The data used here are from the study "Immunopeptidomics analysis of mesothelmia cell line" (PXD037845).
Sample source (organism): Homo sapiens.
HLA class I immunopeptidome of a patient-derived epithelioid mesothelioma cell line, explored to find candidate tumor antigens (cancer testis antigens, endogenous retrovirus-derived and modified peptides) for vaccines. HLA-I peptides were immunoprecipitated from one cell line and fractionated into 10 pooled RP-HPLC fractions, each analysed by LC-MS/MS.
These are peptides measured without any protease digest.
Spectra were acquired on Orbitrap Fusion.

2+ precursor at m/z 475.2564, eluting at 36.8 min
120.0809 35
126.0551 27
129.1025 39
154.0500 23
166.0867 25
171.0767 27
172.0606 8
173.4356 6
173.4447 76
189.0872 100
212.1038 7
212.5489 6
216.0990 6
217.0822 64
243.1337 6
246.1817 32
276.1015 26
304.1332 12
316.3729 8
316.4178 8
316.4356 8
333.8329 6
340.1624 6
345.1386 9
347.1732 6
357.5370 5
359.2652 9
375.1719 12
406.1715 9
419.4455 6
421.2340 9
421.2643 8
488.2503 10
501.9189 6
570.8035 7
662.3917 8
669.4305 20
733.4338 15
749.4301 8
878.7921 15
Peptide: SEAGM(ox)VLKV
Confidence in the match: 99%
Modified residues: oxidation on M5
Calculated mass: 948.4950 Da
Explained intensity: 42%
Cleavages seen: 5 of 8
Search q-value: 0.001
Order taken from the database: S1-E2, M5-V6, K8-V9
Ions assigned:
189.0872  a2
217.0822  b2
246.1817  y2
276.1015  internal AGM(ox)
304.1332  internal GM(ox)V
345.1386  b4
359.2652  y3
375.1719  internal AGM(ox)V
662.3917  y6
669.4305  y7-CH4SO
733.4338  y7